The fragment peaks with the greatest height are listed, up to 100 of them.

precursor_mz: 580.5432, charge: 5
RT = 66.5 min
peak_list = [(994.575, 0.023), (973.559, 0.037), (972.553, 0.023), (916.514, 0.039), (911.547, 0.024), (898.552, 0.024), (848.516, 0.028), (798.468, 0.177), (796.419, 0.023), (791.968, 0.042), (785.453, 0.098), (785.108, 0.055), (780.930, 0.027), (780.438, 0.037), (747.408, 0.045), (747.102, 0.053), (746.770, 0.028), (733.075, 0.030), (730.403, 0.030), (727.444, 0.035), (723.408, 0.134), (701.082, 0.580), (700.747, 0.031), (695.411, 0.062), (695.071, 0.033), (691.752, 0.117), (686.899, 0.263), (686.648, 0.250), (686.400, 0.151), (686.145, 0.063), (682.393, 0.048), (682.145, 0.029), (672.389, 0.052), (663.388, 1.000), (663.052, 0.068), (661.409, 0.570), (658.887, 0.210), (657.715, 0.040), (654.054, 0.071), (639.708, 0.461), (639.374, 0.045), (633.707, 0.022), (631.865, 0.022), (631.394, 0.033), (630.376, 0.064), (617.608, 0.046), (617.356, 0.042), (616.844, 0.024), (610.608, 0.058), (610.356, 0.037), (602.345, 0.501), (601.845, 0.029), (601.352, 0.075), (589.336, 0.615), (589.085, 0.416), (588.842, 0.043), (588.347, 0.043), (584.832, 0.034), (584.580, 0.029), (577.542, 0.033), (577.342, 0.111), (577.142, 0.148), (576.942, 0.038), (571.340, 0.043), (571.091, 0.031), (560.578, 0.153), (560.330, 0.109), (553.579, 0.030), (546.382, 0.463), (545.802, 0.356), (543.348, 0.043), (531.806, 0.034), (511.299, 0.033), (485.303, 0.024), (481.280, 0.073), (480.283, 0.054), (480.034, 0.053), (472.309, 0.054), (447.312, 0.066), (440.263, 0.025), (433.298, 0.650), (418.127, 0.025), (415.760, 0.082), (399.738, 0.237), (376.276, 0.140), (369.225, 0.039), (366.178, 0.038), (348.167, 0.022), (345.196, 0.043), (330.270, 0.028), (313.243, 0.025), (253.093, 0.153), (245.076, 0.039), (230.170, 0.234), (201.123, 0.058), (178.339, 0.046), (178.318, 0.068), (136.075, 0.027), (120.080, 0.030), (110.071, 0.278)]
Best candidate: [TMT6plex]-DK[TMT6plex]QMELLENK[TMT6plex]AIHDLGK[TMT6plex] [0.99]
Modifications: a TMT 6/10/11-plex tag on the N-terminus, a TMT 6/10/11-plex tag on K2, a TMT 6/10/11-plex tag on K10 and a TMT 6/10/11-plex tag on K17; Elemental formula: C117[13C]16H224N28[15N]4O36S; Theoretical neutral mass: 2897.6820 Da; Precursor mass error: -0.8 ppm; Intensity explained: 63%; From protein: Protein HTATIP2 (HTATIP2, Q9BUP3); Protein positions: 219-235; Protein's organism: Homo sapiens
Interpreted peaks:
b11+++ 663.388
y2 433.298
b12+++ 701.082
y4 661.409
b6++ 602.345
y3 546.382
b10+++ 639.708
b5++ 545.802
imm. H 110.071
y5++ 399.738
tag ion 230.170
b7++ 658.887
y5 798.468
int(HD) 253.093
prec-NH3^5 577.142
y1 376.276
b8++ 723.408
prec-NH3^5 iso1 577.342
b3++ 415.760
int(ENK[TMT6plex]) 601.352
b4++ 481.280
b14+++ 785.108
int(NK[TMT6plex]) 472.309
b13+++ iso1 747.102
int(ENK[TMT6plex]A) 672.389
int(NK[TMT6plex]A) 543.348
b1 345.196
y10++ 791.968
prec-H2O^5 576.942
int(IHD) 366.178
b9++ 780.438
y9++ 727.444
prec-NH3^5 iso2 577.542
b13+++ 746.770
y11++ 848.516
y6 911.547
y9+++ 485.303
b11++ 994.575

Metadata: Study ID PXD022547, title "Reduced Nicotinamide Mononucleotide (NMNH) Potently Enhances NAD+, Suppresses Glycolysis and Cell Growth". The sample analysed here came from Homo sapiens. Conditions of this sample: material: cultured cells. Proteins were proteolysed with trypsin. Instrument: Orbitrap Fusion Lumos (fragmentation by HCD).